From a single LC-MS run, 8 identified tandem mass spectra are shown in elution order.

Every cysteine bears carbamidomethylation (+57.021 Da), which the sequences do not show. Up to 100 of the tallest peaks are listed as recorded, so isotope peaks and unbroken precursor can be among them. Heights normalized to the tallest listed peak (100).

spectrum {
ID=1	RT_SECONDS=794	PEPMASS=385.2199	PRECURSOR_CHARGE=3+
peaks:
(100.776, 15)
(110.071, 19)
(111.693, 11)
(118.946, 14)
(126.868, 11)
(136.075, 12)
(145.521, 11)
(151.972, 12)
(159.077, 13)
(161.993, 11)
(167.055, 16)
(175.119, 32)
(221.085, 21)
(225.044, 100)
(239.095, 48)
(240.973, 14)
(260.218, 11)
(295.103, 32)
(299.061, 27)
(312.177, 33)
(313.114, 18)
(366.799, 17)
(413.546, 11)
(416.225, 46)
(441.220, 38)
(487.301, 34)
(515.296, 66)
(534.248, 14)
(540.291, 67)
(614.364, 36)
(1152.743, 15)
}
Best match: RTGTVVVEHR
ID confidence: 99%
Elemental formula: C48H84N18O15
Calculated mass: 1152.6364 Da
Intensity explained: 46%
What each peak is: 540.291 is y(4) | 515.296 is b(5) | 416.225 is b(4) | 441.220 is y(3) | 614.364 is b(6) | 487.301 is a(5) | 312.177 is y(2) | 175.119 is y(1) | 110.071 is imm. H | 159.077 is internal-TG

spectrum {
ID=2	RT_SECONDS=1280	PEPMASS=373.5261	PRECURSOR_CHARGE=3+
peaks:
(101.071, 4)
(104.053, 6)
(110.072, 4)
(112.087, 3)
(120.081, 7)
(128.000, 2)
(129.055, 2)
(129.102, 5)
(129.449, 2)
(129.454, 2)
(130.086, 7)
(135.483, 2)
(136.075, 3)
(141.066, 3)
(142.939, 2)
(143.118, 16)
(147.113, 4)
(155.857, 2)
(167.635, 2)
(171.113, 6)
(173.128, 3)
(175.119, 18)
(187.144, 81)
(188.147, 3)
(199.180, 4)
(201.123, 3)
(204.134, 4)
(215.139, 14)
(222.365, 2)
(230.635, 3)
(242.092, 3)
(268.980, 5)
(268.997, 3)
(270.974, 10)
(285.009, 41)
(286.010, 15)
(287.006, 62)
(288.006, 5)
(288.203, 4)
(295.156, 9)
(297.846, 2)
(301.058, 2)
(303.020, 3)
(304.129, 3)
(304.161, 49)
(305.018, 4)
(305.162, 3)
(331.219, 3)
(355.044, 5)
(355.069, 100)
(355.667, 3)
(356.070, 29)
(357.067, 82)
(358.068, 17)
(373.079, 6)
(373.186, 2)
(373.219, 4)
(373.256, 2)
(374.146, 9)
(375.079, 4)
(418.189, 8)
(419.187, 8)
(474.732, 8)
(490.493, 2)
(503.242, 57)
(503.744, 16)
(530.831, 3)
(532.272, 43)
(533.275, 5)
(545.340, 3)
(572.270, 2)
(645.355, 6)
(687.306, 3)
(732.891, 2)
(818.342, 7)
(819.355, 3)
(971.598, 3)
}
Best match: IGIMDEERR
ID confidence: 99%
Elemental formula: C45H79N15O16S
Calculated mass: 1117.5550 Da
Intensity explained: 18%
What each peak is: 503.242 is y(8)^2 | 175.119 is y(1) | 143.118 is a(2) | 503.744 is y(8)^2 M+1 | 295.156 is y(4)^2 | 418.189 is y(6)^2 | 474.732 is y(7)^2 | 818.342 is y(6)-NH3 | 171.113 is b(2) | 104.053 is imm. M | 331.219 is y(2) | 230.635 is y(3)^2 | 112.087 is imm. R-NH3 | 687.306 is y(5)-NH3

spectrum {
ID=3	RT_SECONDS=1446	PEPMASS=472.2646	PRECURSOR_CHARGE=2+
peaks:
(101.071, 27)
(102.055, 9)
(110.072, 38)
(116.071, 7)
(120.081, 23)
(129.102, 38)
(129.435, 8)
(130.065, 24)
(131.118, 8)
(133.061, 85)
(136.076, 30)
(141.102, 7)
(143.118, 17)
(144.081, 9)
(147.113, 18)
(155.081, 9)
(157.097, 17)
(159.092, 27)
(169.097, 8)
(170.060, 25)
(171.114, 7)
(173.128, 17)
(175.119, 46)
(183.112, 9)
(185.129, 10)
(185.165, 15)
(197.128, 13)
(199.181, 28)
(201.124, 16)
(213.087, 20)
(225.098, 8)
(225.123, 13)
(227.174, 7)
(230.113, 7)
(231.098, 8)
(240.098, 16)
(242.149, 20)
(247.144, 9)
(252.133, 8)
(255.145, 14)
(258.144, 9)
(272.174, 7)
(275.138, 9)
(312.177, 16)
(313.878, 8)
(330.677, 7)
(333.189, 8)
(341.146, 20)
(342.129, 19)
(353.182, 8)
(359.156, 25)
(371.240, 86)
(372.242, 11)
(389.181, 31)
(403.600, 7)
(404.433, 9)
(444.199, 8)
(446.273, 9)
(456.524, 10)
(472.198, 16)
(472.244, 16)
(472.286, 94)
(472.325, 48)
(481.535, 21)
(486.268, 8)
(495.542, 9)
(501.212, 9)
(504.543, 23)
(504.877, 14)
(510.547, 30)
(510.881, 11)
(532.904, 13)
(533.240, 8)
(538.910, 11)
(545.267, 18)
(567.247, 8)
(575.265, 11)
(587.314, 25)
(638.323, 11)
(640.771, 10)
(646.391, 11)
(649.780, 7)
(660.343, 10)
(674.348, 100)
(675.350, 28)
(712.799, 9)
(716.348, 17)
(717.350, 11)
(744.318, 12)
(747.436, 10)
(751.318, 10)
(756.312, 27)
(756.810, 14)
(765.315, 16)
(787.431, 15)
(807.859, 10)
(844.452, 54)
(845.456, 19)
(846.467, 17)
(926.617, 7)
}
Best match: VGISTDPVR
ID confidence: 99%
Elemental formula: C40H70N12O14
Calculated mass: 942.5134 Da
Intensity explained: 25%
What each peak is: 674.348 is y(6) | 371.240 is y(3) | 844.452 is y(8) | 175.119 is y(1) | 129.102 is a(2) | 675.350 is y(6) M+1 | 587.314 is y(5) | 845.456 is y(8) M+1 | 157.097 is b(2) | 846.467 is y(8) M+2 | 787.431 is y(7) | 372.242 is y(3) M+1 | 258.144 is internal-GIS | 486.268 is y(4)

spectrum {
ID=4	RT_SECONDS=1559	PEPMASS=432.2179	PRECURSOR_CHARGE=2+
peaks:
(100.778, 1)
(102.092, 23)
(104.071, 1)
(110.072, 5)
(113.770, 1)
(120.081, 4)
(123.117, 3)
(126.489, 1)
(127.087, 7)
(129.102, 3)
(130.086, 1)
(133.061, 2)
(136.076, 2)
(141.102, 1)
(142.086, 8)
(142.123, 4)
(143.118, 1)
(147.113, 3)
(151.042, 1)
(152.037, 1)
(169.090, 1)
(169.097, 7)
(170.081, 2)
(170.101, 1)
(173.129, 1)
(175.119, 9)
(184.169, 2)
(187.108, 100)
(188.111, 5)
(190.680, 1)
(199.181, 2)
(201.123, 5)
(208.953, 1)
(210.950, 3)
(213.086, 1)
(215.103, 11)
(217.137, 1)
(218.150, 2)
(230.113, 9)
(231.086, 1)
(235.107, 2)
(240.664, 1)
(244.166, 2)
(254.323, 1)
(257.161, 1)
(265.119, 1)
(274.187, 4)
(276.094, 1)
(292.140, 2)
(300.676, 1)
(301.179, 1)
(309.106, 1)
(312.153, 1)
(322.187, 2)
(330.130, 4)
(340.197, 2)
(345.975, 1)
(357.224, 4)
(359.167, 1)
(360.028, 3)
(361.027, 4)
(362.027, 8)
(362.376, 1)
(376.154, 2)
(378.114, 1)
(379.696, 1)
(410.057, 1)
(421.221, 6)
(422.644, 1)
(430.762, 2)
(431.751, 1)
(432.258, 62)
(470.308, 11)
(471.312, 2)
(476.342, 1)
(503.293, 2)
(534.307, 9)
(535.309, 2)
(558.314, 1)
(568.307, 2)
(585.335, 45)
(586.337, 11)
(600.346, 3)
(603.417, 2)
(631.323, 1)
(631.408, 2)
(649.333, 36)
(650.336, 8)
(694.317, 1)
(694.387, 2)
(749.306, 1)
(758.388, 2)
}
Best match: DVDIM[Oxidation]VR
ID confidence: 99%
Elemental formula: C35H62N10O13S
Calculated mass: 862.4219 Da
Intensity explained: 53%
What each peak is: 187.108 is a(2) | 585.335 is y(5)-CH4SO | 649.333 is y(5) | 586.337 is y(5)-CH4SO M+1 | 215.103 is b(2) | 470.308 is y(4)-CH4SO | 175.119 is y(1) | 534.307 is y(4) | 650.336 is y(5) M+1 | 421.221 is y(3) | 188.111 is a(2) M+1 | 274.187 is y(2) | 330.130 is b(3) | 357.224 is y(3)-CH4SO | 471.312 is y(4)-CH4SO M+1 | 376.154 is internal-DIM[Oxidation] | 535.309 is y(4) M+1 | 257.161 is y(2)-NH3 | 631.323 is y(5)-H2O

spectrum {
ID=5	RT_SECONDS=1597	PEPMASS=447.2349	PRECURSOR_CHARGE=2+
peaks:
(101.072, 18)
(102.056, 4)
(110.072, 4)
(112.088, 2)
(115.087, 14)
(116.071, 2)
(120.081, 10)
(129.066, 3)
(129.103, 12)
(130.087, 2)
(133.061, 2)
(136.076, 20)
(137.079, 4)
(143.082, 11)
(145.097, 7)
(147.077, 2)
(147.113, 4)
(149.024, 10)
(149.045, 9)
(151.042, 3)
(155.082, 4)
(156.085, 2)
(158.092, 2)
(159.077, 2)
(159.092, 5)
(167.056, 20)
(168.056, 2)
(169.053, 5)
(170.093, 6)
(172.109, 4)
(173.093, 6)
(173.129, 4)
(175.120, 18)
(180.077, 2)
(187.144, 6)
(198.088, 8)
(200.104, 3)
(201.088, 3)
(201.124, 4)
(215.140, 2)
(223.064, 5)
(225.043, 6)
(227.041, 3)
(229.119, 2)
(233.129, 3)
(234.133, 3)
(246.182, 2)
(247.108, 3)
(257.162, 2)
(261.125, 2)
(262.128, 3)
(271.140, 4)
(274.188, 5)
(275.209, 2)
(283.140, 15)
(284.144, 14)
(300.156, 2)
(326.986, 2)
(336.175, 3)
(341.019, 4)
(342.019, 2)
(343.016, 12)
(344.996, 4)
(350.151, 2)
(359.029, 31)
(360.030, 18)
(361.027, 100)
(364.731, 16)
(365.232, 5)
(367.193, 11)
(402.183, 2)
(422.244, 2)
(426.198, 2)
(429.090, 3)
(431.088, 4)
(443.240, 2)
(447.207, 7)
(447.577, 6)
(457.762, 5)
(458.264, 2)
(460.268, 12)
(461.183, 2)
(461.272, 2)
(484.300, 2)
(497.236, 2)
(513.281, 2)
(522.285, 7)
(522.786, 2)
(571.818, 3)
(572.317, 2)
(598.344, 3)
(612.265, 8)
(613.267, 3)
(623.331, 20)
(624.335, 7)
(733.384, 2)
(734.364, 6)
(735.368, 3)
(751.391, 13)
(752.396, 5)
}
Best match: AAQYWVR
ID confidence: 98%
Elemental formula: C42H60N12O10
Calculated mass: 892.4555 Da
Intensity explained: 26%
What each peak is: 136.076 is imm. Y | 623.331 is y(4) | 101.072 is imm. Q | 175.120 is y(1) | 115.087 is a(2) | 751.391 is y(5) | 460.268 is y(3) | 143.082 is b(2) | 624.335 is y(4) M+1 | 734.364 is y(5)-NH3 | 274.188 is y(2) | 159.092 is imm. W | 752.396 is y(5) M+1 | 137.079 is imm. Y M+1 | 271.140 is b(3) | 735.368 is y(5)-NH3 M+1 | 257.162 is y(2)-NH3 | 112.088 is imm. R-NH3 | 461.272 is y(3) M+1 | 443.240 is y(3)-NH3 | 158.092 is y(1)-NH3

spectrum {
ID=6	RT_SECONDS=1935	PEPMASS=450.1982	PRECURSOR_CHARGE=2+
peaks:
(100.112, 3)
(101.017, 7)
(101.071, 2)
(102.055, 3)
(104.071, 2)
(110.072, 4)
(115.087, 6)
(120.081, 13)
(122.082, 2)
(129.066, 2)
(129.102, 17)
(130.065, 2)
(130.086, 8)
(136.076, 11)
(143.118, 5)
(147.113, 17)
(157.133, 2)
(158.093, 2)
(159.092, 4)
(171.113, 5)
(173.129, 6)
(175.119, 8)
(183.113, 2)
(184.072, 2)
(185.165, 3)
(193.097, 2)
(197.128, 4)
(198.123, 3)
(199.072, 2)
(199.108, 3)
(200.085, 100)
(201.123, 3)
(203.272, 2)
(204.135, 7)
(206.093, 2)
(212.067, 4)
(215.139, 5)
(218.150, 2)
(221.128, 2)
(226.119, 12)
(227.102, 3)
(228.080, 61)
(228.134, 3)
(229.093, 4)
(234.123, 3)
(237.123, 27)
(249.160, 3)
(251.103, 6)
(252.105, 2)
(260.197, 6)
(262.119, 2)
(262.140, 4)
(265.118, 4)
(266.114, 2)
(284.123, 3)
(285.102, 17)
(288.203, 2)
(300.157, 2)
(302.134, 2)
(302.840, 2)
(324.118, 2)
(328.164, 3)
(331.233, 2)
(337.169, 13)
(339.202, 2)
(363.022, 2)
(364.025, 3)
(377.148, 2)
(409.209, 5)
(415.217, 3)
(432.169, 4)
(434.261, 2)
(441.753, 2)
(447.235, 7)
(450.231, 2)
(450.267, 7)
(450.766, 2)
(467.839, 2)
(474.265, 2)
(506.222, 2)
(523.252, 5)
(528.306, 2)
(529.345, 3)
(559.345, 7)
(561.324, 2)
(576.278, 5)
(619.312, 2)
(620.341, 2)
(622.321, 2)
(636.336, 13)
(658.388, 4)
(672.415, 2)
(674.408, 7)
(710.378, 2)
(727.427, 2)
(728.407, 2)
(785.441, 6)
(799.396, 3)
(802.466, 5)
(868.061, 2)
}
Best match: [Gln->pyro-Glu]-QDPEGWGK
ID confidence: 90%
Elemental formula: C40H54N10O14
Calculated mass: 898.3821 Da
Intensity explained: 15%
What each peak is: 147.113 is y(1) | 129.102 is y(1)-H2O | 337.169 is y(6)^2 | 130.086 is y(1)-NH3 | 204.135 is y(2) | 447.235 is y(4) | 576.278 is y(5) | 159.092 is imm. W | 102.055 is imm. E | 328.164 is y(6)-H2O^2 | 324.118 is b(3) | 101.071 is imm. Q | 199.072 is a(2)
Another precursor seems to contribute: TYLNFDK, charge 2, m/z 450.73; its peaks: 262.140 is y(2) | 265.118 is b(2) | 409.209 is y(3) | 523.252 is y(4) | 636.336 is y(5) | 799.396 is y(6)

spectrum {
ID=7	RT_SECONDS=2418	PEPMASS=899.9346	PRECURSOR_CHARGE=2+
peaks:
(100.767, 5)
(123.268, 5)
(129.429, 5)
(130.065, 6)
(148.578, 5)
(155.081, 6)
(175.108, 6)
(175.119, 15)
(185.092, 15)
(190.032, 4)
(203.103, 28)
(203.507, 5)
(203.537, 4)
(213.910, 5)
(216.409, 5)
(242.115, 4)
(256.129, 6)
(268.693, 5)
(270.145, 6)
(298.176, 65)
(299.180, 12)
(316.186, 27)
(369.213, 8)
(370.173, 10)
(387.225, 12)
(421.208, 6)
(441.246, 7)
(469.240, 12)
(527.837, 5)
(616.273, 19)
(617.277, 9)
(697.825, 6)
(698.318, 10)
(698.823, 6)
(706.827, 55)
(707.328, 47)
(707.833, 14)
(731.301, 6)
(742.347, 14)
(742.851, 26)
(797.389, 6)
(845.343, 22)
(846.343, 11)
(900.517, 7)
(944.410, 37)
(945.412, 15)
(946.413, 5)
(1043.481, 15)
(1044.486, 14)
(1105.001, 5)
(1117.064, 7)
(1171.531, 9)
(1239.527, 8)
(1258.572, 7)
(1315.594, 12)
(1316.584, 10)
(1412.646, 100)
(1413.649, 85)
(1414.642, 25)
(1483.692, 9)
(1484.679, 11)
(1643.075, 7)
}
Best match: TTIAPGSQVVNDYYDR
ID confidence: 99%
Elemental formula: C78H119N21O28
Calculated mass: 1797.8533 Da
Intensity explained: 83%
What each peak is: 1412.646 is y(12) | 1413.649 is y(12) M+1 | 298.176 is b(3)-H2O | 706.827 is y(12)^2 | 707.328 is y(12)^2 M+1 | 944.410 is y(7) | 203.103 is b(2) | 316.186 is b(3) | 1414.642 is y(12) M+2 | 845.343 is y(6) | 616.273 is y(4) | 175.119 is y(1) | 945.412 is y(7) M+1 | 185.092 is b(2)-H2O | 1043.481 is y(8) | 742.347 is y(13)^2 | 707.833 is y(12)^2 M+2 | 1044.486 is y(8) M+1 | 469.240 is internal-PGSQV | 1315.594 is y(11) | 387.225 is b(4) | 299.180 is b(3)-H2O M+1 | 846.343 is y(6) M+1 | 370.173 is internal-PGSQ | 698.318 is y(12)-NH3^2 | 1171.531 is y(9) | 1483.692 is y(13) | 617.277 is y(4) M+1 | 369.213 is b(4)-H2O | 1258.572 is y(10) | 441.246 is internal-QVVN | 697.825 is y(12)-H2O^2 | 731.301 is y(5) | 175.108 is a(2) | 155.081 is internal-PG | 698.823 is y(12)-NH3^2 M+1 | 946.413 is y(7) M+2 | 242.115 is internal-PGS

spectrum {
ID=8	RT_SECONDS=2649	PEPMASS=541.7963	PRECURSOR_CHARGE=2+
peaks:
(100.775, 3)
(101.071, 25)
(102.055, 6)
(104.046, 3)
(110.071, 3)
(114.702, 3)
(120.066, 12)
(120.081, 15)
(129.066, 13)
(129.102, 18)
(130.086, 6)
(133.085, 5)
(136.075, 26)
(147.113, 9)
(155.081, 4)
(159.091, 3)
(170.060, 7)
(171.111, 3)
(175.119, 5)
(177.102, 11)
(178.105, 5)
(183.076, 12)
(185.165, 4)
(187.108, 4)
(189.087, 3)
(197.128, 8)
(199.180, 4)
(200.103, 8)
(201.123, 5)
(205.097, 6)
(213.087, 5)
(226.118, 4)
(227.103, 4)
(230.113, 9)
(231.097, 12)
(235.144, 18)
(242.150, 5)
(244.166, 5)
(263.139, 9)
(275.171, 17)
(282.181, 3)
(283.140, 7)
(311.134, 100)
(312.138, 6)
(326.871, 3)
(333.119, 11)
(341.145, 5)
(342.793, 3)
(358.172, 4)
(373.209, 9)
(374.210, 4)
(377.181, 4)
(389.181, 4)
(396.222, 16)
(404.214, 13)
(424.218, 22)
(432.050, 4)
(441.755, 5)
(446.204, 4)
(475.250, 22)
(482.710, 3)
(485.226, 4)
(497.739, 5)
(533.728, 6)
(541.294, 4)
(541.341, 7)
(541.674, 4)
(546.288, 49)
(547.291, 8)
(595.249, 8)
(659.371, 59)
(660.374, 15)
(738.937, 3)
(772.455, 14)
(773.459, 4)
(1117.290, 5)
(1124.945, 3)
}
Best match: [Gln->pyro-Glu]-QAQILAAEGAK
ID confidence: 99%
Elemental formula: C47H79N13O16
Calculated mass: 1081.5768 Da
Intensity explained: 60%
What each peak is: 311.134 is b(3) | 659.371 is y(7) | 546.288 is y(6) | 101.071 is imm. Q | 475.250 is y(5) | 424.218 is b(4) | 129.102 is y(1)-H2O | 275.171 is y(3) | 396.222 is a(4) | 660.374 is y(7) M+1 | 772.455 is y(8) | 129.066 is internal-GA | 404.214 is y(4) | 183.076 is b(2) | 147.113 is y(1) | 200.103 is internal-AQ | 547.291 is y(6) M+1 | 283.140 is a(3) | 312.138 is b(3) M+1 | 102.055 is imm. E | 130.086 is y(1)-NH3 | 441.755 is y(9)-H2O^2 | 201.123 is y(2)-NH3 | 242.150 is internal-QI | 155.081 is a(2) | 773.459 is y(8) M+1

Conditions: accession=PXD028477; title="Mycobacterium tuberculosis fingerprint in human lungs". Species in the dataset: Homo sapiens and Mycobacterium tuberculosis H37Rv. Proof-of-concept study testing whether pulmonary tuberculosis can be diagnosed from exhaled breath condensate (EBC) by detecting Mycobacterium tuberculosis lipids, lipoarabinomannan and proteins. Label-free proteomics compared individual EBCs from smear-positive adult TB patients and culture- or smear-positive children with healthy adults, healthy children and adults with bacterial pneumonia, and followed some children during anti-TB treatment. Digested with trypsin. These spectra were measured on Q Exactive HF-X.